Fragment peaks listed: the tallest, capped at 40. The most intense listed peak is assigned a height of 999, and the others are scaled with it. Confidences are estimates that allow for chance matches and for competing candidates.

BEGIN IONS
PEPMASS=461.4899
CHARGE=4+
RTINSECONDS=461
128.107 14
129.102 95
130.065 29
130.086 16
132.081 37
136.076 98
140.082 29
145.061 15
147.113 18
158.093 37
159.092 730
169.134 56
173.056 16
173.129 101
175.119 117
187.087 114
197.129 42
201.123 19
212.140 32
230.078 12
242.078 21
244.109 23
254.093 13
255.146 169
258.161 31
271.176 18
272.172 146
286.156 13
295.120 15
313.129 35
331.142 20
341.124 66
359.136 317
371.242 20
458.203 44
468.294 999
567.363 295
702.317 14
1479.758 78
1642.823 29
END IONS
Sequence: SIYGERFPDENFKLK [60%]; or other [40%]
Fragment assignments: y1-H2O (129.102); y1-NH3 (130.086); immonium Y (136.076); y1 (147.113); a2 (173.129); b2 (201.123); y12 (1479.758); y13 (1642.823)

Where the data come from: Protease: trypsin. The mass spectrometer used for acquisition was Q Exactive.